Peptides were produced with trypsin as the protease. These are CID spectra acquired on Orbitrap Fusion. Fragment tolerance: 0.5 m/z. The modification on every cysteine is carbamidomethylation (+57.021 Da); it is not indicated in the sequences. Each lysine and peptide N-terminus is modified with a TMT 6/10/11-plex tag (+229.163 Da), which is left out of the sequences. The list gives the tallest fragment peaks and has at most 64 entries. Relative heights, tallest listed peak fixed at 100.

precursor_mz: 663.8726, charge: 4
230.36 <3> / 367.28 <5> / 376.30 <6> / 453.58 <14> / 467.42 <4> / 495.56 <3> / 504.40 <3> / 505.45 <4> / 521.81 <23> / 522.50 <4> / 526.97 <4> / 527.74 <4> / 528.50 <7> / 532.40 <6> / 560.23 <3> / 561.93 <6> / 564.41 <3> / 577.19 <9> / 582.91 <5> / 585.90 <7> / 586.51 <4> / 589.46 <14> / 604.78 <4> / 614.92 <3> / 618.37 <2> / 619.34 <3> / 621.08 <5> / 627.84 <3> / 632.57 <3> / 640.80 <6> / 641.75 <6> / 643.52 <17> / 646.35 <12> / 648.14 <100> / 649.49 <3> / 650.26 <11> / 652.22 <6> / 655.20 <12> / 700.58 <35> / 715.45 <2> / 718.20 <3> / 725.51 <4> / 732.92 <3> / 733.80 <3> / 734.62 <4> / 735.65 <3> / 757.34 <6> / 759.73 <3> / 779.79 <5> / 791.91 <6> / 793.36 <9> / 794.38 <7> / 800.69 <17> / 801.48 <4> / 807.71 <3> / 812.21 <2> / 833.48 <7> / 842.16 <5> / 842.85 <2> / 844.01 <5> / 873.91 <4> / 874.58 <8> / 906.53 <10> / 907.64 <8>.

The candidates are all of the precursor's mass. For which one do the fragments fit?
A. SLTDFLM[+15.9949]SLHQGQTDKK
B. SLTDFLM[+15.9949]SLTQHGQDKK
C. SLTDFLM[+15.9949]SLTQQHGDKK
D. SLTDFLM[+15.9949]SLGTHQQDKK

Option C: SLTDFLM[+15.9949]SLTQQHGDKK. Count of matched b and y ions: 16 for A, 18 for B, 21 for C and 16 for D.

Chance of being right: 0.99
Explained peaks: 376.30 y1 | 453.58 y4^2+ | 521.81 y5^2+ | 650.26 y7^2+ | 700.58 y8^2+ | 800.69 y10^2+ | 646.35 b4 | 793.36 b5 | 906.53 b6